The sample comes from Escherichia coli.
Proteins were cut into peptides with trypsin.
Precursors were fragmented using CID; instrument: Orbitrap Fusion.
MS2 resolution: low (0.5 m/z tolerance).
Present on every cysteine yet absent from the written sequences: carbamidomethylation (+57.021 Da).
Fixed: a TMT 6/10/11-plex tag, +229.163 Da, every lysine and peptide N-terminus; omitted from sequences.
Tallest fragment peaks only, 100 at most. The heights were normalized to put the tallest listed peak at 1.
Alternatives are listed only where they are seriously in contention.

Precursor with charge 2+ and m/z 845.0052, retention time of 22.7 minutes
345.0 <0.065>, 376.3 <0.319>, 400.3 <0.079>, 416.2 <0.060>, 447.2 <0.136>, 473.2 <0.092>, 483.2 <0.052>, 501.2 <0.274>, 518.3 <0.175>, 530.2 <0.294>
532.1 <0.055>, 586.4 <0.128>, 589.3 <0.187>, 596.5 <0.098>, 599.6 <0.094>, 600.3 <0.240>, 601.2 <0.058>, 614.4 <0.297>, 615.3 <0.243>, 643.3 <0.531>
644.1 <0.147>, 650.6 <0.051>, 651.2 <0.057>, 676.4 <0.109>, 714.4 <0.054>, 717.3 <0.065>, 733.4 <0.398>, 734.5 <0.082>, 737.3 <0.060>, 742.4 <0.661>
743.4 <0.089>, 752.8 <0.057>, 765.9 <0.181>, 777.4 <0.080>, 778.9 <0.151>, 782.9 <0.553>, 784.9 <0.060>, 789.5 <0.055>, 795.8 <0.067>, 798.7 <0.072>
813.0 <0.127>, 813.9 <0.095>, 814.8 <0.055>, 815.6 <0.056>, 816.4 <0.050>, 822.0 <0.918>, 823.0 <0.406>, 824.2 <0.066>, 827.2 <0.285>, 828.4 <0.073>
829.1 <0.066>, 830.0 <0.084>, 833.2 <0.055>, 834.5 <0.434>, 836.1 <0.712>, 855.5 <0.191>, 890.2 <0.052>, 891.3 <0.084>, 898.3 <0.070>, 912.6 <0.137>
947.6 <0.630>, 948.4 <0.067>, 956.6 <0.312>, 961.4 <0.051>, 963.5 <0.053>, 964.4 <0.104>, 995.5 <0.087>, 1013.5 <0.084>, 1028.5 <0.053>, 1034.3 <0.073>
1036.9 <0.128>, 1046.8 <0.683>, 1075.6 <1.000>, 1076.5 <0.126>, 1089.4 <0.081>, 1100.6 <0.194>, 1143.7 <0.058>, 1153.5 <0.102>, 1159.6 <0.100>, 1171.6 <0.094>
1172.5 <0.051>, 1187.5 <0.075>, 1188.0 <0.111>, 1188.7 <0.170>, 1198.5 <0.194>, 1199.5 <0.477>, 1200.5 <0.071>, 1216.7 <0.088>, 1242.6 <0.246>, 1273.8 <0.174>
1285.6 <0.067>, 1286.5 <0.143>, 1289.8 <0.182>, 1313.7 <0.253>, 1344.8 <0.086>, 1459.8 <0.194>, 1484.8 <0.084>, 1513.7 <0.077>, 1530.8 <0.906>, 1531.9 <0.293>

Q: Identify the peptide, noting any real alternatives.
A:
1) GITLPSNSTGGVK | 95%
2) GITLPSNTSGGVK | 5%

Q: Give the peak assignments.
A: 376.3 y_1, 400.3 b_2, 473.2 a_3, 483.2 b_3-H2O, 501.2 b_3, 586.4 a_4, 589.3 y_4, 596.5 b_4-H2O, 614.4 b_4, 777.4 y_6, 836.1 precursor-H2O++, 912.6 b_7, 961.4 y_8-NH3, 1075.6 y_9, 1076.5 y_9 13C, 1100.6 b_9, 1188.7 y_10, 1289.8 y_11, 1313.7 b_12

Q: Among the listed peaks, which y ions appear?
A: y1, y4, y6, y9, y10 and y11.

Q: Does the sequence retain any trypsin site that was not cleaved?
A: It has none.

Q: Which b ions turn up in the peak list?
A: b2, b3, b4, b7, b9 and b12.

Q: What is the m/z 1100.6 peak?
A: The ion b_9 gives the peak at m/z 1100.6; it corresponds to the first 9 residues (GITLPSNST), charge 1+.